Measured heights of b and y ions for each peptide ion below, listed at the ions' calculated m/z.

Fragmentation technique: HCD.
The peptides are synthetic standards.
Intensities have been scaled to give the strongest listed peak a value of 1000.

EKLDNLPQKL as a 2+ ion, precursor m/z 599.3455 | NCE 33
-----
	132.102|24 = y1
	258.145|92 = b2
	260.197|584 = y2
	371.229|272 = b3
	388.255|66 = y3
	485.308|1000 = y4
	486.256|36 = b4
	533.798|48 = b9(2+)
	534.824|88 = y9(2+)
	598.392|108 = y5
	600.299|54 = b5
	712.435|115 = y6
	713.383|191 = b6
	810.436|100 = b7
	827.462|335 = y7
	938.494|107 = b8
	940.546|435 = y8
	1066.589|13 = b9
	1068.641|10 = y9
-----

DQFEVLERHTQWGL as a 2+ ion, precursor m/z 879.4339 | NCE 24
-----
	132.102|25 = y1
	189.123|27 = y2
	244.093|302 = b2
	375.203|225 = y3
	391.161|125 = b3
	503.261|123 = y4
	520.204|235 = b4
	577.783|26 = b9(2+)
	604.309|98 = y5
	619.272|159 = b5
	619.836|58 = y10(2+)
	628.307|105 = b10(2+)
	684.357|85 = y11(2+)
	692.336|1000 = b11(2+)
	732.356|66 = b6
	741.368|103 = y6
	757.891|230 = y12(2+)
	785.376|816 = b12(2+)
	813.887|771 = b13(2+)
	821.920|317 = y13(2+)
	861.399|108 = b7
	897.469|257 = y7
	1017.500|144 = b8
	1026.512|198 = y8
	1139.596|265 = y9
	1154.559|154 = b9
	1238.664|119 = y10
	1255.607|122 = b10
	1367.707|52 = y11
	1383.665|61 = b11
-----

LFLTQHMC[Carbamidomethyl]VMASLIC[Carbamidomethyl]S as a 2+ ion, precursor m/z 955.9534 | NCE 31
-----
	261.160|188 = b2
	266.081|1000 = y2
	374.244|38 = b3
	379.165|169 = y3
	492.249|19 = y4
	516.244|127 = b8(2+)
	565.778|318 = b9(2+)
	603.350|27 = b5
	631.298|159 = b10(2+)
	666.817|88 = b11(2+)
	710.333|99 = b12(2+)
	740.409|188 = b6
	871.449|281 = b7
	1031.480|331 = b8
	1130.549|632 = b9
	1261.589|337 = b10
	1332.626|323 = b11
	1419.658|274 = b12
	1532.742|126 = b13
	1645.826|130 = b14
-----

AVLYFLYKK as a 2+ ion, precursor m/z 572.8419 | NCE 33
-----
	147.113|141 = y1
	171.113|970 = b2
	275.208|341 = y2
	284.197|340 = b3
	349.715|24 = y5(2+)
	431.247|81 = y6(2+)
	438.271|436 = y3
	447.260|36 = b4
	487.789|299 = y7(2+)
	551.355|322 = y4
	594.329|24 = b5
	698.424|846 = y5
	707.413|13 = b6
	861.487|1000 = y6
	974.571|911 = y7
	1073.639|30 = y8
-----